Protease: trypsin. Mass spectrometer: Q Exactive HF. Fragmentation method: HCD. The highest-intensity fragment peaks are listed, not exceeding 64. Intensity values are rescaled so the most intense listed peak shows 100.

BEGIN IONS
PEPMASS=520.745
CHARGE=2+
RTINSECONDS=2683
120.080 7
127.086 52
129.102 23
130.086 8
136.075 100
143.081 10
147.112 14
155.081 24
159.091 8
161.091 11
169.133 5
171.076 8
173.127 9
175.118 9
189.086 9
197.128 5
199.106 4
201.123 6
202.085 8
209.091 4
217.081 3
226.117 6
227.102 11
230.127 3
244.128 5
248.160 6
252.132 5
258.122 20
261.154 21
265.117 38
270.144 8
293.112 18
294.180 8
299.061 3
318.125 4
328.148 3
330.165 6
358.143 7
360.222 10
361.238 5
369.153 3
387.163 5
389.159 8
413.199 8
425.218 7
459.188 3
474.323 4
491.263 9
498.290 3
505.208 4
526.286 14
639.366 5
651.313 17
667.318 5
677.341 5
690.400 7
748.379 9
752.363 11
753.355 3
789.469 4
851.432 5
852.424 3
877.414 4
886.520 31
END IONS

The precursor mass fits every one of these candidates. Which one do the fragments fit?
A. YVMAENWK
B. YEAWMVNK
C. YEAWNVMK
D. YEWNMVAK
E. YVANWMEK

Selected: B, YEAWMVNK.

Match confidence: firm, 99%
What each peak is: {"129.10": "y_1-H2O", "130.09": "y_1-NH3", "136.08": "imm(Y)", "147.11": "y_1", "159.09": "imm(W)", "244.13": "y_2-NH3", "261.15": "y_2", "265.12": "a_2", "293.11": "b_2", "360.22": "y_3", "369.15": "EAW-H2O internal", "387.16": "EAW internal", "389.16": "AWM internal", "491.26": "y_4", "677.34": "y_5", "748.38": "y_6", "877.41": "y_7"}